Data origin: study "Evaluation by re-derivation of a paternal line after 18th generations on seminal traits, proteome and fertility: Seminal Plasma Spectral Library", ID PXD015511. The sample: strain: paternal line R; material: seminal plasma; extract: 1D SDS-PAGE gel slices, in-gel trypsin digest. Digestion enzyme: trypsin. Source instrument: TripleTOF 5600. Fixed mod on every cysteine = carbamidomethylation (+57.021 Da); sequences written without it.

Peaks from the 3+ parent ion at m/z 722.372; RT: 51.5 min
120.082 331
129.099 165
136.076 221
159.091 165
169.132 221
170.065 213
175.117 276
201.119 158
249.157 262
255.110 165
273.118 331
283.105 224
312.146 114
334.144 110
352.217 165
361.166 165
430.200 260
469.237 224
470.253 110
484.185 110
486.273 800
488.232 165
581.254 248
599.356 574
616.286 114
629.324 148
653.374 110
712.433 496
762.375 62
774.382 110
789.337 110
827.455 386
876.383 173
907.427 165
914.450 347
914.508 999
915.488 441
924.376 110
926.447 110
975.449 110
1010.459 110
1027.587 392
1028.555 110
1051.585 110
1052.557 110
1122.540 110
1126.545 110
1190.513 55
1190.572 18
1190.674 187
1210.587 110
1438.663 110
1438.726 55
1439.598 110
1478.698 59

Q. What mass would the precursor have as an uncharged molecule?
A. A neutral mass of 2164.094 Da follows from (m/z − 1.00728) × 3.

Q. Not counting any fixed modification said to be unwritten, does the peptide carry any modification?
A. Negative.

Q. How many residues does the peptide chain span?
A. It has 18 residues.

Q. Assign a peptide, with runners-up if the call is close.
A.
1) WKEGNFNVYLSDLIPVDR (prob. 0.99)

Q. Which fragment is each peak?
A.
120.082,imm(F)
136.076,imm(Y)
159.091,imm(W)
175.117,y1
273.118,y2-17
469.237,y4-17
486.273,y4
488.232,b8(2+)
599.356,y5
712.433,y6
827.455,y7
876.383,b7
914.508,y8
1027.587,y9

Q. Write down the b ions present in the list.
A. b7 and b8.

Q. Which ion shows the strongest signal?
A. The ion at m/z 914.508 is y8, corresponding to the last 8 residues (SDLIPVDR), charge 1+.

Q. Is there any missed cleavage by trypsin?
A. The number of missed sites is 1: after K2.

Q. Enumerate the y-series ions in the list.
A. y1, y4, y5, y6, y7, y8 and y9.